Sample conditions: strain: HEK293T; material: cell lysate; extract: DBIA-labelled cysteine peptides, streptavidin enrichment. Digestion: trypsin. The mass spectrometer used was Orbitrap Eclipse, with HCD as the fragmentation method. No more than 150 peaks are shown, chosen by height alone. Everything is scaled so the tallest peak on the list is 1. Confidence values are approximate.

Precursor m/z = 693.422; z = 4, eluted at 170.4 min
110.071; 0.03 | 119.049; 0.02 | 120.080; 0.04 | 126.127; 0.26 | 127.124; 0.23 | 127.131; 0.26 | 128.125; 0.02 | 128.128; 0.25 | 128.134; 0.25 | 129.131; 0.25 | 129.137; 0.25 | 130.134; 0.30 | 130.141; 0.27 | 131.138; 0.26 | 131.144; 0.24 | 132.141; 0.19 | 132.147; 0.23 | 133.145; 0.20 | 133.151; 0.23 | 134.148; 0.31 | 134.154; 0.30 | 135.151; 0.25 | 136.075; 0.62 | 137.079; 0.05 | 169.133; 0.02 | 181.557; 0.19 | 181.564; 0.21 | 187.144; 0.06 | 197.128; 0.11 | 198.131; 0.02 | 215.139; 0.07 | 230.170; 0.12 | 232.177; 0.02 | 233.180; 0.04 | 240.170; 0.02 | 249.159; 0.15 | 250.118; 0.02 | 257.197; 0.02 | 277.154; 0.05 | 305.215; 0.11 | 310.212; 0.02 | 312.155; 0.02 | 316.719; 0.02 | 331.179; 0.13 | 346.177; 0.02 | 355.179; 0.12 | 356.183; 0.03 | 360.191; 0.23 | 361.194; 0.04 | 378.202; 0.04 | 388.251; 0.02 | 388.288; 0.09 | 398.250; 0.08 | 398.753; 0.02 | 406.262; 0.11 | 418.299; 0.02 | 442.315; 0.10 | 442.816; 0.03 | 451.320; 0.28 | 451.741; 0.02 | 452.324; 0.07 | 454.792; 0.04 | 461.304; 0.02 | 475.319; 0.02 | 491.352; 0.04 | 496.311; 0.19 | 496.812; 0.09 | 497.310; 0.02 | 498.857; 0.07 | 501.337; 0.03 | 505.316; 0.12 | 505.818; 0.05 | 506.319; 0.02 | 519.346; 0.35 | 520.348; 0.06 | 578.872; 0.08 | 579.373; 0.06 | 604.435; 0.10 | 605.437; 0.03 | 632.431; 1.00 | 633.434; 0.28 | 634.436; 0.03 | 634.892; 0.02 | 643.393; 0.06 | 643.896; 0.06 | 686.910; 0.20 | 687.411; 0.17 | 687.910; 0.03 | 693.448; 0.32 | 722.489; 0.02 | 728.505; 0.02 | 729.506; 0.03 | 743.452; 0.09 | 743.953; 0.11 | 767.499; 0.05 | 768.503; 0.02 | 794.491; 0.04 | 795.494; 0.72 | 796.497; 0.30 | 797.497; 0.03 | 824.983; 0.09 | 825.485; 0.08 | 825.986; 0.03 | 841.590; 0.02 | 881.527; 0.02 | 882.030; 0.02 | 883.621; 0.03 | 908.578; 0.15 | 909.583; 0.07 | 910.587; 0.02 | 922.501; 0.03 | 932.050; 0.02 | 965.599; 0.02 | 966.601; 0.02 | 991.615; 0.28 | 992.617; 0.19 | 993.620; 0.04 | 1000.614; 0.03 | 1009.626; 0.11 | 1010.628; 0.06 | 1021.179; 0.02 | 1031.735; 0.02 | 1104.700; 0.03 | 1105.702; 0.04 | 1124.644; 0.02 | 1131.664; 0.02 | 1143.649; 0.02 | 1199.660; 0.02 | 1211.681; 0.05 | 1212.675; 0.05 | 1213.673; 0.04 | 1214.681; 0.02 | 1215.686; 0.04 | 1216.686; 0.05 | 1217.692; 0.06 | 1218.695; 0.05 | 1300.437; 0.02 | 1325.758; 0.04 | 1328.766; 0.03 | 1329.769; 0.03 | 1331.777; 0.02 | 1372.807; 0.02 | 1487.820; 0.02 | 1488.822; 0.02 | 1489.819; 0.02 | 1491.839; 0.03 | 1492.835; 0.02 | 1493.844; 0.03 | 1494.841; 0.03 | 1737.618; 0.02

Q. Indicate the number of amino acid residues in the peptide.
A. 15 amino acid residues.

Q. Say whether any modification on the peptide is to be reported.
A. Yes, the peptide carries a TMTpro tag on the N-terminus, carbamidomethylation on C12, a TMTpro tag on K14 and a TMTpro tag on K15.

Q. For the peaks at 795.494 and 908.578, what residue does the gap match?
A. Observed difference: 113.084. Matching residue: leucine or isoleucine (L/I). Residue mass: 113.084.

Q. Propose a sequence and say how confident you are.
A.
  [+304.2071]-TLIYITLYISEC[+57.0215]LK[+304.2071]K[+304.2071] 99%

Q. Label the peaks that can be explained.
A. 126.127 (tag reporter); 127.124 (tag reporter); 127.131 (tag reporter); 128.125 (tag reporter); 128.128 (tag reporter); 128.134 (tag reporter); 129.131 (tag reporter); 129.137 (tag reporter); 130.134 (tag reporter); 130.141 (tag reporter); 131.138 (tag reporter); 131.144 (tag reporter); 132.141 (tag reporter); 132.147 (tag reporter); 133.145 (tag reporter); 133.151 (tag reporter); 134.148 (tag reporter); 134.154 (tag reporter); 135.151 (tag reporter); 136.075 (Y immonium); 137.079 (Y immonium M+1); 187.144 (IT-CO internal); 197.128 (IT-H2O internal); 198.131 (IT-H2O internal M+1); 215.139 (IT internal); 249.159 (IY-CO internal); 277.154 (IY internal); 305.215 (whole tag); 360.191 (YIT-H2O internal); 361.194 (YIT-H2O internal M+1); 378.202 (YIT internal); 406.262 (b1); 442.315 (y2(2+)); 442.816 (y2(2+) M+1); 451.320 (y1); 452.324 (y1 M+1); 491.352 (a2); 498.857 (y3(2+)); 501.337 (b2-H2O); 519.346 (b2); 520.348 (b2 M+1); 578.872 (y4(2+)); 579.373 (y4(2+) M+1); 604.435 (a3); 605.437 (a3 M+1); 632.431 (b3); 633.434 (b3 M+1); 634.436 (b3 M+2); 643.393 (y5(2+)); 643.896 (y5(2+) M+1); 686.910 (y6(2+)); 687.411 (y6(2+) M+1); 687.910 (y6(2+) M+2); 743.452 (y7(2+)); 743.953 (y7(2+) M+1); 767.499 (a4); 768.503 (a4 M+1); 795.494 (b4); 796.497 (b4 M+1); 797.497 (b4 M+2); 824.983 (y8(2+)); 825.485 (y8(2+) M+1); 825.986 (y8(2+) M+2); 881.527 (y9(2+)); 882.030 (y9(2+) M+1); 883.621 (y2); 908.578 (b5); 909.583 (b5 M+1); 910.587 (b5 M+2); 932.050 (y10(2+)); 991.615 (b6-H2O); 992.617 (b6-H2O M+1); 993.620 (b6-H2O M+2); 1009.626 (b6); 1010.628 (b6 M+1); 1104.700 (b7-H2O); 1105.702 (b7-H2O M+1); 1372.807 (y6)

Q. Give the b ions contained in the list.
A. b1, b2, b3, b4, b5 and b6.

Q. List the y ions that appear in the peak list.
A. y1, y2, y3, y4, y5, y6, y7, y8, y9 and y10.

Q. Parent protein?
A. Actin-related protein 2/3 complex subunit 3 (ARPC3, O15145), residues 67 to 81.

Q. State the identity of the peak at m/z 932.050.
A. m/z 932.050: y10(2+), the last 10 residues (TLYISECLKK), charge 2+.